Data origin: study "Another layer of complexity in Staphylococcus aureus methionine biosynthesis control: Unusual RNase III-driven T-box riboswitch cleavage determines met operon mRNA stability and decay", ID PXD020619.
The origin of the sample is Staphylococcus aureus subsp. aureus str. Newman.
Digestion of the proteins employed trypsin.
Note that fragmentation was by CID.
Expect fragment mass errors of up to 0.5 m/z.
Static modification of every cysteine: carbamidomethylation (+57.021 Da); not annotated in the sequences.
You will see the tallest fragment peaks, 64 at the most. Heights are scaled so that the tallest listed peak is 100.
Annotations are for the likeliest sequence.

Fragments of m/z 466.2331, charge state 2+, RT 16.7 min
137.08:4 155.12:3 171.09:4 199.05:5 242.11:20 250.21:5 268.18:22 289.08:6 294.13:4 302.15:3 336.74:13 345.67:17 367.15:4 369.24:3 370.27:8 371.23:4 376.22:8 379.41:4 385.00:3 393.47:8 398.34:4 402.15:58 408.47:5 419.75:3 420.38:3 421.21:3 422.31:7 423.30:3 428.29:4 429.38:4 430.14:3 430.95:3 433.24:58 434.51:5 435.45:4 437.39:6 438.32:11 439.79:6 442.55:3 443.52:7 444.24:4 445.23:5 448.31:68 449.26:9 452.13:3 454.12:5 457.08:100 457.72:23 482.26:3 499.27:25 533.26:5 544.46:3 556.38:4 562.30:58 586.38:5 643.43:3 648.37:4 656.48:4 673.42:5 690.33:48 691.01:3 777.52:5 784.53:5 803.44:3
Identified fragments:
mz,ion
376.22,y_3
433.24,y_4
562.30,y_5
690.33,y_6
345.67,y_6^2
803.44,y_7
402.15,y_7^2
242.11,b_3
370.27,b_4
499.27,b_5
556.38,b_6
643.43,b_7
336.74,y_6-18^2
393.47,y_7-18^2
482.26,b_5-17
457.08,parent-18^2
Candidates, best first:
1. GAIQEGSNR | confident
Formula: C36H62N14O15 | Theoretical neutral mass: 930.4519 Da | Mass error: -0.3 ppm | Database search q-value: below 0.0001 | Taxon: Staphylococcus aureus | Measured neutral mass: 930.452 Da | Order not shown by the fragments: G1-A2, N8-R9